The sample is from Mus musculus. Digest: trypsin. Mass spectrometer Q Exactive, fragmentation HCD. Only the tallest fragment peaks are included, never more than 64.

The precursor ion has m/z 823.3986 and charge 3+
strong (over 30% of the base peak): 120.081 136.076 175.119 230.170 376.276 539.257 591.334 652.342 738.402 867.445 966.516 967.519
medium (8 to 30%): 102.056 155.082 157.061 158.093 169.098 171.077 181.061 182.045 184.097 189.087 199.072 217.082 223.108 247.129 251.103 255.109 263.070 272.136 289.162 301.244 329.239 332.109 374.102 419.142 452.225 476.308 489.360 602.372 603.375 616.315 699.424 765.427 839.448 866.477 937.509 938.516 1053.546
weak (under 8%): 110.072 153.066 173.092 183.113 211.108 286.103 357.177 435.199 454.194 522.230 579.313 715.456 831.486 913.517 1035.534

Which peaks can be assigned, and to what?
y1 at 175.119; y2 at 289.162; y3 at 452.225; y4 at 539.257; y5 at 652.342; y6 at 765.427; y7 at 866.477; y8 at 937.509; b1 at 329.239; b2 at 476.308; b3 at 591.334; b4 at 738.402; b5 at 867.445; b6 at 966.516; b7 at 1053.546; y1-NH3 at 158.093; y2-NH3 at 272.136; y3-NH3 at 435.199; y4-NH3 at 522.230; b7-H2O at 1035.534; a1 at 301.244; a5 at 839.448; a6 at 938.516; internal-AT-H2O at 155.082; internal-AT at 173.092; internal-SE-CO at 189.087; internal-SE-H2O at 199.072; internal-SE at 217.082; internal-SY-CO at 223.108; internal-SY at 251.103; internal-DM[Oxidation] at 263.070; internal-SED at 332.109; internal-SSED at 419.142; immonium E at 102.056; immonium F at 120.081; immonium Y at 136.076; intact tag at 230.170; b6 isotope at 967.519

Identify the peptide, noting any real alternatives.
1. [TMT6plex]-VFDFEVSSEDM[Oxidation]ATLLSYNR, very strong

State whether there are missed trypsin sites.
None.

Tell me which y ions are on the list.
y1, y2, y3, y4, y5, y6, y7 and y8.

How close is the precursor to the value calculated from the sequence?
Theoretical m/z 823.3999; mass error -1.6 ppm.